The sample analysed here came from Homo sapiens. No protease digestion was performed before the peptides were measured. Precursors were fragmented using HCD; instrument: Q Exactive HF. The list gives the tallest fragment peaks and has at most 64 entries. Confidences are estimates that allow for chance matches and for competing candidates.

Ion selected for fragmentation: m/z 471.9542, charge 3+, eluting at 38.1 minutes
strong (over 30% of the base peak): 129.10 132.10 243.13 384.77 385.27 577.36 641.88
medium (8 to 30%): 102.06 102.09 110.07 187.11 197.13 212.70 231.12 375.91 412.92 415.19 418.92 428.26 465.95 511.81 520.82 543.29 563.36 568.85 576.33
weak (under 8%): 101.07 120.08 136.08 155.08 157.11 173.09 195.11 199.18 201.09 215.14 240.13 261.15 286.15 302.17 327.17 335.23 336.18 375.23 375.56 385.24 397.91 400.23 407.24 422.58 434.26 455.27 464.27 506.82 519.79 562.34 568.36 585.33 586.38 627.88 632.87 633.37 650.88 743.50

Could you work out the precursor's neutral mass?
The value is 1412.841 Da, the product of (m/z − 1.00728) and 3.

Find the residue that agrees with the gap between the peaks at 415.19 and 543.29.
Between the peaks lies a gap of 128.10, matching lysine (K), for which the residue mass is 128.09.

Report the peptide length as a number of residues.
The peptide has 11 residues.

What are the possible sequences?
- REEKQKKLIEL (confidence 0.99)

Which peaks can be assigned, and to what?
101.07 imm Q, 102.06 imm E, 132.10 y1, 243.13 y2-H2O, 261.15 y2, 286.15 b2, 327.17 b5-H2O^2, 336.18 b5^2, 400.23 b6^2, 415.19 b3, 455.27 b7-H2O^2, 464.27 b7^2, 465.95 p-H2O^3, 511.81 b8-H2O^2, 520.82 b8^2, 543.29 b4, 568.36 b9-H2O^2, 568.85 b9-NH3^2, 577.36 b9^2, 632.87 b10-H2O^2, 633.37 b10-NH3^2, 641.88 b10^2, 743.50 y6

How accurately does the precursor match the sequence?
The theoretical m/z is 471.9523, which gives an error of +4.0 ppm.

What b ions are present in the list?
b2, b3, b4, b5, b6, b7, b8, b9 and b10.